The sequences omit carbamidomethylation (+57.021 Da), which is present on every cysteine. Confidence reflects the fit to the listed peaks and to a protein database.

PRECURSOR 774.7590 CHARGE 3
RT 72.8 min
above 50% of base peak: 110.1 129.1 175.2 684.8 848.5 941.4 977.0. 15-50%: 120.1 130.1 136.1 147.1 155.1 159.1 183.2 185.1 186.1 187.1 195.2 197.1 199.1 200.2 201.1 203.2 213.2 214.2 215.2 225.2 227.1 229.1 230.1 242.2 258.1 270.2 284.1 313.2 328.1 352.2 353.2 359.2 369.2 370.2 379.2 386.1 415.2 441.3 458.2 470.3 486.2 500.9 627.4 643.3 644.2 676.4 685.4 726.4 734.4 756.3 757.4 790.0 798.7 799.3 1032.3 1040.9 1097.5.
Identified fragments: immonium W = 159.1 | y1 = 175.2 | b2-17 = 225.2 | b2 = 242.2 | y2-18 = 270.2 | b3-18 = 352.2 | y3 = 359.2 | b3 = 370.2 | y6^2 = 379.2 | b4 = 441.3 | y4-18 = 470.3 | y8^2 = 500.9 | b5 = 627.4 | y12^2 = 684.8 | b6 = 726.4 | y13^2 = 734.4 | y6 = 757.4 | y14^2 = 798.7 | y15^2 = 848.5 | y16^2 = 941.4 | y17^2 = 977.0 | y18^2 = 1040.9 | y19^2 or y9-18 = 1097.5
Likeliest peptide: KLQAWVEVPGVDQDRIEALR - 99%
Modifications: none; Explained intensity: 45%; Backbone bonds with an ion: 11 of 19; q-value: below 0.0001; Neutral mass: 2321.255 Da; Order taken from the database: K1-L2, P9-D12, Q13-D14, R15-E17, A18-L19

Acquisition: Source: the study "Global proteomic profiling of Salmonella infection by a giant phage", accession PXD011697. Species of origin: Salmonella phage SPN3US. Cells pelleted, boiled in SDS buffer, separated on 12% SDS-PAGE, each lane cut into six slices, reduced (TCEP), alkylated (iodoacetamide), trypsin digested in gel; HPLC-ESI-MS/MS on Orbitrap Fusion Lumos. Experimental condition: material: cells; medium: M9CA medium with glucose. Protease: trypsin. Mass spectrometer used: Orbitrap Fusion Lumos. MS2 resolution: low (0.5 m/z tolerance).